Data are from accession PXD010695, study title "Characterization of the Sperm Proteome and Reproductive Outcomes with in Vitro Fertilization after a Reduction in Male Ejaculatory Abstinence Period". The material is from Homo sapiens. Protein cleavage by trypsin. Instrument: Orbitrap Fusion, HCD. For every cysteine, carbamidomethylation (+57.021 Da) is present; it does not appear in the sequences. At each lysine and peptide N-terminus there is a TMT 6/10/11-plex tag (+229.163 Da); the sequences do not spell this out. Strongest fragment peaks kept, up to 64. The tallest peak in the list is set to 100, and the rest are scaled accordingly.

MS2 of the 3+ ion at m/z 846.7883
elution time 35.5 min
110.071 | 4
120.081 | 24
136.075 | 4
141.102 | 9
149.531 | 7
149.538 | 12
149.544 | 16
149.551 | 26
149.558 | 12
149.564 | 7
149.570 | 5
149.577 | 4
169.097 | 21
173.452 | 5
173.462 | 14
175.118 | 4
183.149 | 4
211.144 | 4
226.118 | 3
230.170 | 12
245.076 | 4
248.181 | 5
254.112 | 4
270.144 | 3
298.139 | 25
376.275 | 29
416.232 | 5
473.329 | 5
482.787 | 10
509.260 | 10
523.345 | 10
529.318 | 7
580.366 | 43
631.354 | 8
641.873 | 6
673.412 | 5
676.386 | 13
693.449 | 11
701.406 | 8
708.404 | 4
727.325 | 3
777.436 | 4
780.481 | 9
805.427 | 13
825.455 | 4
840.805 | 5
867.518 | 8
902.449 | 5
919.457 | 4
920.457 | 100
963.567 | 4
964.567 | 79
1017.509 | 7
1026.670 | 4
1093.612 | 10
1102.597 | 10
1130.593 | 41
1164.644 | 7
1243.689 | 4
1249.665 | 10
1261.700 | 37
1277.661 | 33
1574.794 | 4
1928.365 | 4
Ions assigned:
- y1, 376.275
- y2, 523.345
- y3, 580.366
- y4, 693.449
- y5, 780.481
- y6, 867.518
- y7, 964.567
- y7 2+, 482.787
- y8, 1093.612
- y9, 1164.644
- y10, 1261.700
- y10 2+, 631.354
- b2, 416.232
- b3, 529.318
- b4, 676.386
- b5, 805.427
- b6, 920.457
- b7, 1017.509
- b8, 1130.593
- b9, 1277.661
- b12, 1574.794
- y10-H2O, 1243.689
- b6-H2O, 902.449
- a5, 777.436
- a8, 1102.597
- a9, 1249.665
- internal PA-CO, 141.102
- internal PA, 169.097
- internal PL-CO, 183.149
- internal PL, 211.144
- internal ED, 245.076
- internal PAE, 298.139
- imm F, 120.081
- whole tag, 230.170
Candidates, best first:
#1 GELFEDPLFPAEPSSLGFK (99%)
Modified residues: only the fixed ones
Elemental formula: C114[13C]8H182N22[15N]2O34
Theoretical neutral mass: 2537.3459 Da
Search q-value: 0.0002
Source protein: Calpain-11 (CAPN11, Q9UMQ6)
Protein positions: 77-95
Order not fixed by the main ion series: G1-E2